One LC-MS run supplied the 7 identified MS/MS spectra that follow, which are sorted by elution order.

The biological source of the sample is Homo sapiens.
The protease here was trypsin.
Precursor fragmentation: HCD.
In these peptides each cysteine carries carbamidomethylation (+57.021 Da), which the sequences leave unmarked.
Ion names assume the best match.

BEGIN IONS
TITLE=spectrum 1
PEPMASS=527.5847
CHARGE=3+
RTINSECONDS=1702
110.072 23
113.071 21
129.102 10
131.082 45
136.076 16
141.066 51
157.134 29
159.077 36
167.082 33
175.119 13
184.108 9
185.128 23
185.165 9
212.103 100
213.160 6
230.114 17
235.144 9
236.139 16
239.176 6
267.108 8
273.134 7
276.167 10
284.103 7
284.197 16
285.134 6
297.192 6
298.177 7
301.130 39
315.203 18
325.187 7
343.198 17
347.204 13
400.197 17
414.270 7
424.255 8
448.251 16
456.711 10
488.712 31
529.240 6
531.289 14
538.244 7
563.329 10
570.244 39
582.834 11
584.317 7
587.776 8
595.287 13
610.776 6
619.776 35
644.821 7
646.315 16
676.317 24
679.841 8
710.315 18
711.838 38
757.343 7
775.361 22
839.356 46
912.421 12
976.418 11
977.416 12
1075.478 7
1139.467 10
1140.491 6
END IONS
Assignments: y1 175.12; y2 276.17; y3 347.20; y4 448.25; y5 595.29; y6 710.32; y7 839.36; y8 976.42; y8(2+) 488.71; y9(2+) 570.24; y10(2+) 619.78; y11(2+) 676.32; y12(2+) 711.84; b2 159.08; b3 230.11; b4 343.20; y5-64 531.29; y6-64 646.32; y7-64 775.36; y8-64 912.42; y8-64(2+) 456.71; y9-64 1075.48; y9-64(2+) 538.24; y10-64(2+) 587.78; y10-18(2+) 610.78; y12-64(2+) 679.84; b2-18 141.07; b3-18 212.10; b4-18 325.19; b5-18 424.26; a2 131.08; a4 315.20; int(AL-28) 157.13; int(AL) 185.13; int(LV-28) 185.17; int(LV) 213.16; int(HE) 267.11; int(YH-28) 273.13; int(ALV) 284.20; int(YH) 301.13; int(VYH) 400.20; int(VYHE) 529.24; immonium H 110.07; immonium Y 136.08; y8 isotope 977.42
Call: GTALVYHEDM[Oxidation]TATR [confident]
Modifications: oxidation on M10 | Monoisotopic mass: 1579.7301 Da | Mass error: +1.4 ppm | Share of listed intensity explained: 83% | Protein match: Polyamine deacetylase HDAC10 (HDAC10, Q969S8) | Measured neutral mass: 1579.732 Da | Order taken from the database: G1-T2

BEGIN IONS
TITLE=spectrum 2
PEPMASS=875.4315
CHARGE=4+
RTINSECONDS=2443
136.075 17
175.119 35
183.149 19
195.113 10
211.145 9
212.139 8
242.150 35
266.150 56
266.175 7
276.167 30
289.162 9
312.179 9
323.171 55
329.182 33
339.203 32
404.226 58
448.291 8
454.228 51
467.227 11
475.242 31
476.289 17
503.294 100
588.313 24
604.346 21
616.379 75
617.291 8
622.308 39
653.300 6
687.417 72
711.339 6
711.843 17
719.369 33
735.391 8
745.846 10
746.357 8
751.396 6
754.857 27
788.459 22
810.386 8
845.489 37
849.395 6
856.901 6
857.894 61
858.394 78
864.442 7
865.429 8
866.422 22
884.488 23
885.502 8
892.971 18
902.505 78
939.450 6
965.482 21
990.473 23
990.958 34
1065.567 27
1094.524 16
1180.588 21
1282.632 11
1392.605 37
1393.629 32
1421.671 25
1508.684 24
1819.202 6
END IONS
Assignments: y1 175.12; y2 276.17; y3 404.23; y4 503.29; y5 616.38; y6 687.42; y7 788.46; y8 845.49; y9 902.51; y10 1065.57; y11 1180.59; b13 1392.61; b16(2+) 857.89; b19(2+) 990.47; y9-18 884.49; y14-17(2+) 751.40; int(PL-28) 183.15; int(PP) 195.11; int(PL) 211.15; int(LQ) 242.15; int(APP) 266.15; int(PPQ) 323.17; int(VQT) 329.18; int(PLQ) 339.20; int(PLQD) 454.23; int(PPAPL) 476.29; int(PPQPPA) 588.31; int(PPAPLQ) 604.35; int(PLQDY) 617.29; immonium Y 136.08; b16(2+) isotope 858.39
Call: EDTGVHSQTHTQAPPQPPAPLQDYGGTAIVQTR as its M+1 isotope [probable]
Modifications: none | Monoisotopic mass: 3496.6971 Da | Share of listed intensity explained: 70% | Protein match: Protein PRR14L (PRR14L, Q5THK1) | Measured neutral mass: 3497.697 Da (M+1 peak) | Order taken from the database: E1-A13, P14-Q16, P17-A19, P20-Q22

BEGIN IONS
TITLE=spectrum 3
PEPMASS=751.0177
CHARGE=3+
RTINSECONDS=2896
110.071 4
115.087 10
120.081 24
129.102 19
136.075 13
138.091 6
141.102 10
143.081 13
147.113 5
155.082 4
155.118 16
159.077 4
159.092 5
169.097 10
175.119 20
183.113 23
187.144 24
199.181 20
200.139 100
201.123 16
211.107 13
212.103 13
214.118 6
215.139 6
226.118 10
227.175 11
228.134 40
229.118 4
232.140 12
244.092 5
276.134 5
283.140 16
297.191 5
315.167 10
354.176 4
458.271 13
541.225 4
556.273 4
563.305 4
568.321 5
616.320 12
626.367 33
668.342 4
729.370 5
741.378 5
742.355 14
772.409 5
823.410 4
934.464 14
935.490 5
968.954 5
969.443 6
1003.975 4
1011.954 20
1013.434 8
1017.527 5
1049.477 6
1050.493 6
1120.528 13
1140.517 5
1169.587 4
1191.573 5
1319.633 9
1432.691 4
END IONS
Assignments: y1 175.12; y4 563.31; y7 934.46; y8 1049.48; y9 1120.53; y10 1191.57; y11 1319.63; y12 1432.69; y17(2+) 1011.95; b2 228.13; b3 315.17; b2-17 211.11; b5-17 541.23; a2 200.14
Call: NLSNEEMIQAADELEEMKR as its M+1 isotope [probable]
Modifications: none | Monoisotopic mass: 2249.0304 Da | Share of listed intensity explained: 36% | Protein match: Transcription elongation factor A protein-like 1 (TCEAL1, Q15170) | Measured neutral mass: 2250.031 Da (M+1 peak) | Order taken from the database: N1-L2, N4-M7, E13-E15, E16-K18

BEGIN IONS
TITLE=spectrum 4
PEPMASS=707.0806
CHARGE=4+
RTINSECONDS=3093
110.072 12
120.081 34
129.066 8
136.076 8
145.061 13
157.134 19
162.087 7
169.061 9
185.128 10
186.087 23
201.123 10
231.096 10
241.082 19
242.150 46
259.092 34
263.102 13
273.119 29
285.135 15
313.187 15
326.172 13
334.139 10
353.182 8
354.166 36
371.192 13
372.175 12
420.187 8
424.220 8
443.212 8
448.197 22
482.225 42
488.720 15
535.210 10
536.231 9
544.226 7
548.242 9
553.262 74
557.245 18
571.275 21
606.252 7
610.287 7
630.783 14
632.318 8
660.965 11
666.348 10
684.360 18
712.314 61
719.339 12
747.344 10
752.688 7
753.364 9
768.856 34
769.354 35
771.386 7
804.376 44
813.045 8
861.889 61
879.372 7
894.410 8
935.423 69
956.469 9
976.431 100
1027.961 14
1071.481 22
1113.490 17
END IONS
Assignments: y4 544.23; y7 879.37; y8 976.43; y8(2+) 488.72; y9 1113.49; y9(2+) 557.25; y10(2+) 630.78; y11(2+) 712.31; y12(2+) 768.86; y13(2+) 804.38; y14(2+) 861.89; y15(2+) 935.42; y17(2+) 1027.96; y18(2+) 1071.48; b2 259.09; b3 372.18; b5 571.28; b6 684.36; b7 771.39; b9 956.47; y9-18(2+) 548.24; b2-18 241.08; b3-18 354.17; b4-18 482.23; b5-18 553.26; b6-18 666.35; a2 231.10; int(SG) 145.06; int(AL-28) 157.13; int(AL) 185.13; int(GQ) 186.09; int(LS) 201.12; int(LQ) 242.15; int(FD) 263.10; int(SGQ) 273.12; int(FH) 285.14; int(LQA) 313.19; int(FDA) 334.14; int(ELQ-18) 353.18; int(ELQ) 371.19; int(SGQF) 420.19; int(IYF) 424.22; int(YFH) 448.20; immonium H 110.07; immonium F 120.08; immonium Y 136.08; y12(2+) isotope 769.35
Call: EELQALSGQFDAIYFHPSTFHCAR[Deamidated] [confident]
Modifications: citrullination on R24 | Monoisotopic mass: 2824.2915 Da | Mass error: +0.6 ppm | Share of listed intensity explained: 88% | Protein match: Polyamine deacetylase HDAC10 (HDAC10, Q969S8) | Measured neutral mass: 2824.293 Da | Order taken from the database: Q4-A5, G8-Q9, S18-F20, H21-R24

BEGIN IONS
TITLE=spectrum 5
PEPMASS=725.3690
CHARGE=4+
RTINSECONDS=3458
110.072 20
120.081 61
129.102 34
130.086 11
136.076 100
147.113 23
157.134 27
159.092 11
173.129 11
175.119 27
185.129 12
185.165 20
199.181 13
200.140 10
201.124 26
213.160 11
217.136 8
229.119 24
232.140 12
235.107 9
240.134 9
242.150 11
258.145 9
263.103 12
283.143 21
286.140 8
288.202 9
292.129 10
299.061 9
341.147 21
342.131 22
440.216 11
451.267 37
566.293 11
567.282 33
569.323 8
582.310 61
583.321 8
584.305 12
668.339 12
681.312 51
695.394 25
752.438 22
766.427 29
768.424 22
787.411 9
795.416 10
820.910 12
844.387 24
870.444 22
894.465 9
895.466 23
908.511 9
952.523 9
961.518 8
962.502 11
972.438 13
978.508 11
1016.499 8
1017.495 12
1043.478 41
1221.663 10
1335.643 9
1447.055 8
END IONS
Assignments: y1 175.12; y2 288.20; y3 451.27; y4 582.31; y5 695.39; y6 766.43; y7 895.47; y11 1335.64; y11(2+) 668.34; y19(2+) 1017.50; b2 213.16; b6 584.31; b10 978.51; y4-17(2+) 283.14; b6-18 566.29; b6-17 567.28; b10-17 961.52; a2 185.17; int(SLG-18) 240.13; int(SLG) 258.15; int(PED) 342.13; immonium Y 136.08
Call: VLNGEAPPSLGPSSVASPEDVQ[Deamidated]ALMYLR [probable]
Modifications: deamidation on Q22 | Monoisotopic mass: 2897.4481 Da | Mass error: -0.4 ppm | Share of listed intensity explained: 42% | Protein match: Polyamine deacetylase HDAC10 (HDAC10, Q969S8) | Measured neutral mass: 2897.447 Da | Order taken from the database: V1-L2, N3-A6, P7-S9, G11-S17, P18-V21

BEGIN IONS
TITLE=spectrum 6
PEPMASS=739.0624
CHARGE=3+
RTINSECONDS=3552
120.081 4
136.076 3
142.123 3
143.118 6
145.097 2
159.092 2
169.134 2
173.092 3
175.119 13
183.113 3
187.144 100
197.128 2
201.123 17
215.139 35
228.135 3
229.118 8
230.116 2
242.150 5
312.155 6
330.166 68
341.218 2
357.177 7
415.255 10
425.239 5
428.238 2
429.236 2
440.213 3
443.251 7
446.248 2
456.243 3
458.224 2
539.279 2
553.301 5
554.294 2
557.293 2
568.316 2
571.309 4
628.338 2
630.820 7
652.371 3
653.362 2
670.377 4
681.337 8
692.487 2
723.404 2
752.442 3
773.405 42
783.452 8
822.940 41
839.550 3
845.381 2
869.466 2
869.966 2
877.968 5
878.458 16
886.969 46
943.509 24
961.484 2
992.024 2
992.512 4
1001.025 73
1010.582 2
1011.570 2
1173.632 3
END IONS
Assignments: y1 175.12; y3 446.25; y7 961.48; y10(2+) 630.82; y13(2+) 773.41; y14(2+) 822.94; y15(2+) 886.97; y16(2+) 943.51; y17(2+) 1001.03; b2 215.14; b3 330.17; b4 443.25; b5 571.31; b6 670.38; y3-18 428.24; y15-18(2+) 877.97; y15-17(2+) 878.46; y17-18(2+) 992.02; y17-17(2+) 992.51; b2-18 197.13; b3-18 312.16; b4-18 425.24; b5-18 553.30; b6-18 652.37; b7-18 723.40; a2 187.14; a4 415.26; int(LD-28) 201.12; int(QV) 228.14; int(LD) 229.12; int(IQ) 242.15; int(IQV) 341.22; int(DIQ) 357.18; int(DIQV) 456.24; immonium W 159.09
Call: TLDIQVALTGLEVWTERDR [confident]
Modifications: none | Monoisotopic mass: 2214.1644 Da | Mass error: +0.4 ppm | Share of listed intensity explained: 87% | Protein match: Disintegrin and metalloproteinase domain-containing protein 33 (ADAM33, Q9BZ11) | Measured neutral mass: 2214.165 Da | Order taken from the database: T1-L2, A7-T9, G10-E12, V13-E16, R17-D18

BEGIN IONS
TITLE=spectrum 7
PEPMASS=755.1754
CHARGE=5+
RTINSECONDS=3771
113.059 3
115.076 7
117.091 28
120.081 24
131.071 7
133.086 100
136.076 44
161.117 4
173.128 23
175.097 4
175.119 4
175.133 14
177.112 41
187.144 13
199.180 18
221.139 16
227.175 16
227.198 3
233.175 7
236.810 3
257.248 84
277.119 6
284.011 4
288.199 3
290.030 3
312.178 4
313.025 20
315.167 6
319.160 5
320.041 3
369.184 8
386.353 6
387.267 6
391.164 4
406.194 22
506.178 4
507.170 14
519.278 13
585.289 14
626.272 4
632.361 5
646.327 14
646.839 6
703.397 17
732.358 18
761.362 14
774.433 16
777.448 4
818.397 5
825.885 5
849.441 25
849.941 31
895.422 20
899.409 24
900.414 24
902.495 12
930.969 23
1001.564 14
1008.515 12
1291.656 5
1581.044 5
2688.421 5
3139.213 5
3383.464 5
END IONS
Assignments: y1 175.12; y2 312.18; y4 585.29; y5 732.36; y6 895.42; y10 1291.66; y10(2+) 646.33; y12(2+) 761.36; y13(2+) 825.89; y14(2+) 899.41; b2 227.18; b15(2+) 849.44; b16(2+) 930.97; a2 199.18; int(FEDD) 507.17; immonium F 120.08; immonium Y 136.08; b15(2+) isotope 849.94
Call: ILVVDWDVHHGQGIQYLFEDDPSVLYFSWHR as its M+1 isotope [probable]
Modifications: none | Monoisotopic mass: 3769.8318 Da | Share of listed intensity explained: 34% | Protein match: Polyamine deacetylase HDAC10 (HDAC10, Q969S8) | Measured neutral mass: 3770.841 Da (M+1 peak) | Order taken from the database: V3-Q15, P22-L25, S28-W29